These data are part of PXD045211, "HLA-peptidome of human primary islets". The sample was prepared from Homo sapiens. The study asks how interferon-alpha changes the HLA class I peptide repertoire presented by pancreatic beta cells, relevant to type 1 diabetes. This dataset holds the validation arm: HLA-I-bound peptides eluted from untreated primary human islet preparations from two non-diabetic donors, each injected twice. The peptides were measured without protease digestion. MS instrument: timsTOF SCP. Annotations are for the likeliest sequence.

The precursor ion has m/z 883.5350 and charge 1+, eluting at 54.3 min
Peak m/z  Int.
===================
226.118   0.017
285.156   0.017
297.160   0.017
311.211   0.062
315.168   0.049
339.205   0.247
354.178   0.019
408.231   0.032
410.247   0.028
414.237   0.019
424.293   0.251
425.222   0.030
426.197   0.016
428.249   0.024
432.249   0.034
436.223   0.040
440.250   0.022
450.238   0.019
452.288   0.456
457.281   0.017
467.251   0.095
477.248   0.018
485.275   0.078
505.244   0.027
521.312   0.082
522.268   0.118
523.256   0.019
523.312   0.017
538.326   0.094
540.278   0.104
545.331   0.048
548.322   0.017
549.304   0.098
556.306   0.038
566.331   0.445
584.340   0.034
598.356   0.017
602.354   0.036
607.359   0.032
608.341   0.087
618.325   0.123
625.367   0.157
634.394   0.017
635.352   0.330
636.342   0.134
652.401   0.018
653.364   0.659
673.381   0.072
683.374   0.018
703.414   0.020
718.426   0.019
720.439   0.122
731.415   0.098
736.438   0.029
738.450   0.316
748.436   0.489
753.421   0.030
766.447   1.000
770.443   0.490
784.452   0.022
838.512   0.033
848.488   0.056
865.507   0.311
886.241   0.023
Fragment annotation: 432.249 is y4, 545.331 is y5, 602.354 is y6, 770.443 is y8, 339.205 is b4, 452.288 is b5, 566.331 is b6, 653.364 is b7, 766.447 is b8, 414.237 is y4-H2O, 584.340 is y6-H2O, 753.421 is y8-NH3, 548.322 is b6-H2O, 549.304 is b6-NH3, 635.352 is b7-H2O, 636.342 is b7-NH3, 748.436 is b8-H2O, 311.211 is a4, 424.293 is a5, 625.367 is a7, 738.450 is a8, 226.118 is PAG internal, 285.156 is GIN internal, 297.160 is INS-H2O internal, 315.168 is INS internal, 428.249 is INSI internal, 540.278 is PAGINS internal
Candidate: LPAGINSIV, 99%
Mods: none; Elemental formula: C40H70N10O12; Calculated mass: 882.5175 Da; Mass error: +11.6 ppm; Bond coverage: 7 of 8; Organism: Homo sapiens